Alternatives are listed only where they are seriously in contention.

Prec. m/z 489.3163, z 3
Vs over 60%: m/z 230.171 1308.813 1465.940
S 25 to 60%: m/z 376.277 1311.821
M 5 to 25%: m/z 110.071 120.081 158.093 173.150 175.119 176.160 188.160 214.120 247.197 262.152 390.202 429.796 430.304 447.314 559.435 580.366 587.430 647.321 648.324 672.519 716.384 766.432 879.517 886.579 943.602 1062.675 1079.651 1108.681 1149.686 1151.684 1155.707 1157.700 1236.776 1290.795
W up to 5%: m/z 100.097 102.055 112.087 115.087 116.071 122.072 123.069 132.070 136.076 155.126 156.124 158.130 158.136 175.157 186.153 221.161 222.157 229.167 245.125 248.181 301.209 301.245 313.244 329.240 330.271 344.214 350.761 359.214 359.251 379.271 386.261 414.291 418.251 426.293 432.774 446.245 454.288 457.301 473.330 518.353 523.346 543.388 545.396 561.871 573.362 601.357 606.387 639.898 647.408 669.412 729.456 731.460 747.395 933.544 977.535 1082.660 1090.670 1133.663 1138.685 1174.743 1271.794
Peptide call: [TMT6plex]-K[TMT6plex]LGEGFK[TMT6plex], high, 99%
Chemical formula: C60[13C]12H119N12[15N]3O16; Mass error: -0.1 ppm; Share of listed intensity explained: 40%; Bonds covered: 6 of 6; Neutral mass: 1464.927 Da
Ion assignments: {"230.171": "intact tag", "1465.940": "p", "376.277": "y1", "120.081": "imm F", "559.435": "a1", "580.366": "y3", "587.430": "b1", "879.517": "y6", "672.519": "a2", "766.432": "y5", "1062.675": "a6", "886.579": "b4", "943.602": "b5", "379.271": "b3(2+)", "523.346": "y2", "1090.670": "b6", "350.761": "b2(2+)", "102.055": "imm E", "359.251": "y1-NH3"}

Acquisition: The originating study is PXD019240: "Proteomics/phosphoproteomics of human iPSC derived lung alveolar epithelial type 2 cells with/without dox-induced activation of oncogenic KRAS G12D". Taxon: Homo sapiens. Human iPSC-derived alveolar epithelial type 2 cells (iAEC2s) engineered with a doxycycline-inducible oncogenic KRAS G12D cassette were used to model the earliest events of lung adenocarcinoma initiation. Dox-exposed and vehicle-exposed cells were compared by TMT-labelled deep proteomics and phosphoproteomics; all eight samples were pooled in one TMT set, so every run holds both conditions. Conditions of this sample: strain: iPSC line with NKX2-1 GFP and SFTPC tdTomato reporters; material: iPSC-derived alveolar epithelial type 2 cells; genotype: doxycycline-inducible KRAS G12D in AAVS1; extract: whole proteome; tmt mix: doxycycline vs vehicle. Protein cleavage by trypsin. The peptides were measured on Q Exactive HF-X. Multiply charged fragments may be listed at their singly charged m/z, since the data were charge-deconvoluted.